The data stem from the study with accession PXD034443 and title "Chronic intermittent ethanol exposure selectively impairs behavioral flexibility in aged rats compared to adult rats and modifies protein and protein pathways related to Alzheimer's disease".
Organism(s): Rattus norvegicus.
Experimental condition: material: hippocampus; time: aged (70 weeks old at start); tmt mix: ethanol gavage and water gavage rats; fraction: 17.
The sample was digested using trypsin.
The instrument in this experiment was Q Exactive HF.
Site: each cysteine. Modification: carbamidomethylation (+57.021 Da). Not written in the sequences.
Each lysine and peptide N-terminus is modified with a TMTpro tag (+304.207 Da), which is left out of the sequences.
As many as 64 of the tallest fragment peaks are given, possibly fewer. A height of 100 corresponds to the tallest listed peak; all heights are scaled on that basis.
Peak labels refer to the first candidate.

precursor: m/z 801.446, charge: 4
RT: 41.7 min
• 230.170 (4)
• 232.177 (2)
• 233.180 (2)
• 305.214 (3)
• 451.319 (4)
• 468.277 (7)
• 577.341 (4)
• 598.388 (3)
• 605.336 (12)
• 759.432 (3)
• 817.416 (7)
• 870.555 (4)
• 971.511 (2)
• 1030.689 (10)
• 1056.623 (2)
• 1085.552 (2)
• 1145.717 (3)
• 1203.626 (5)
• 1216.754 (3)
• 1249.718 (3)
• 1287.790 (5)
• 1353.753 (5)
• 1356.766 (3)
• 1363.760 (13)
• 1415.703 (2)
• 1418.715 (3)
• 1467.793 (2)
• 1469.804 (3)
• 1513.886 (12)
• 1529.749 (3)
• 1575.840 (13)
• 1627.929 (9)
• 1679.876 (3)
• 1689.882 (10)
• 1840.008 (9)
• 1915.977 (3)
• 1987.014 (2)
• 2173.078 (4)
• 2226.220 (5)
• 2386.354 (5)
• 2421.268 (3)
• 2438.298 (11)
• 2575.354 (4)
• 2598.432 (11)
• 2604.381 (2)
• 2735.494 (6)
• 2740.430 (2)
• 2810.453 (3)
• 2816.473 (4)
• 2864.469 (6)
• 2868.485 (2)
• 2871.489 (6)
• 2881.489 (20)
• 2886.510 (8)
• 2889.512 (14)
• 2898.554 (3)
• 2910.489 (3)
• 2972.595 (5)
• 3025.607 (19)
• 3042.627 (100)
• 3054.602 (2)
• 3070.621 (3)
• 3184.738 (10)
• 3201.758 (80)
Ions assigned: 451.319 -> y1+, 598.388 -> y2+, 1030.689 -> y3+, 1145.717 -> y4+, 1216.754 -> y5+, 1287.790 -> y6+, 1513.886 -> y8+, 1627.929 -> y9+, 1840.008 -> y11+, 2386.354 -> y13+, 2598.432 -> y15+, 2735.494 -> y16+, 468.277 -> b1+, 605.336 -> b2+, 817.416 -> b4+, 1249.718 -> b5+, 1363.760 -> b6+, 1575.840 -> b8+, 1689.882 -> b9+, 1915.977 -> b11+, 1987.014 -> b12+, 2173.078 -> b14+, 577.341 -> a2+, 759.432 -> int. PDKN, 971.511 -> int. PDKNPD, 305.214 -> cleaved tag
Top candidate: YHPDKNPDNPEAADKFK, 99%
Modified residues: only the fixed ones
Chemical formula: C120[13C]28H228N28[15N]8O41
Monoisotopic mass: 3201.7565 Da
Explained intensity: 32%
Cleavages seen: 13 of 16
Source protein: DnaJ homolog subfamily C member 5 (Dnajc5, P60905)
Position in protein: 42-58
Organism: Rattus norvegicus